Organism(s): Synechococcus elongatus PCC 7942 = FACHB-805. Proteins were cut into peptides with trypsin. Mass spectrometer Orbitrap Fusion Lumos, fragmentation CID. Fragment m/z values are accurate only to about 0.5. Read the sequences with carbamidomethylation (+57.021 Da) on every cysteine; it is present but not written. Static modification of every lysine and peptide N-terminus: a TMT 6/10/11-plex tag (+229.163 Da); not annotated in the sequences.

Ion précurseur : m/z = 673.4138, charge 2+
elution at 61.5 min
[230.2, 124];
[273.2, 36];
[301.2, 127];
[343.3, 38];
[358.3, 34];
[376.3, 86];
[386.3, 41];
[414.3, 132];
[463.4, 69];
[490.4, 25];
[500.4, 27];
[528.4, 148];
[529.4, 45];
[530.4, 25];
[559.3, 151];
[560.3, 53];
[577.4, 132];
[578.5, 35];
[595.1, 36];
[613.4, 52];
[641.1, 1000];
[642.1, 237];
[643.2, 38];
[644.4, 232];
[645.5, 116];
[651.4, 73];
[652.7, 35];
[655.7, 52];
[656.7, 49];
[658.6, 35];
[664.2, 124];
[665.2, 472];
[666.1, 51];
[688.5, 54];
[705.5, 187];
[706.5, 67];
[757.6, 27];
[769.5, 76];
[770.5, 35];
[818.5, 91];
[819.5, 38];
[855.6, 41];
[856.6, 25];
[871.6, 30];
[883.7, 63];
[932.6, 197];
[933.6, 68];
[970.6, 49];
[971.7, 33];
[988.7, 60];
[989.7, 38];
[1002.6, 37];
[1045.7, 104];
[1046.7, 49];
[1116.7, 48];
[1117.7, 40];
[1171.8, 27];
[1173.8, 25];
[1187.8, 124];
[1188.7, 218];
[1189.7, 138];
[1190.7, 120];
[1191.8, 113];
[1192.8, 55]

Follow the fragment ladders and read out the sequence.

The precursor, m/z 673.4138 with charge state 2+, has neutral mass 1344.813 Da.

Reading the y ions from the C-terminus, with water plus a proton (19.018) as the start:
y1 376.3: +357.3 = K(+229.16)
y2 463.4: +87.1 = S
y3 577.4: +114.0 = N
y4 705.5: +128.1 = Q
y5 818.5: +113.0 = L/I
y6 932.6: +114.1 = N
y7 1045.7: +113.1 = L/I
From the final y ion to the full peptide (MH+): 300.1 = A with the terminal +229.16

b ladder, read from the N-terminal end, beginning with a proton (1.007):
b1 301.2: +300.2 = A with the terminal +229.16
b2 414.3: +113.1 = L/I
b3 528.4: +114.1 = N
b5 769.5: +241.1 = a gap, perhaps L/I + Q
b6 883.7: +114.2 = N
b7 970.6: +86.9 = S
MH+ less water exceeds the last b ion by 357.2, corresponding to K(+229.16)

The peptide comes out as ALNIQNSK, calculated mass 1344.813 Da. The masses do not tell L from I, so that choice is not read from the ladders.

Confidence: 99%
Ion assignments: 376.3 [y_1], 463.4 [y_2], 577.4 [y_3], 705.5 [y_4], 818.5 [y_5], 932.6 [y_6], 1045.7 [y_7], 301.2 [b_1], 414.3 [b_2], 528.4 [b_3], 769.5 [b_5], 883.7 [b_6], 970.6 [b_7], 358.3 [y_1-H2O], 559.3 [y_3-H2O], 688.5 [y_4-NH3], 273.2 [a_1], 386.3 [a_2], 500.4 [a_3], 613.4 [a_4], 855.6 [a_6], 529.4 [b_3 iso1], 578.5 [y_3 iso1], 706.5 [y_4 iso1], 770.5 [b_5 iso1], 819.5 [y_5 iso1], 933.6 [y_6 iso1], 971.7 [b_7 iso1], 1046.7 [y_7 iso1]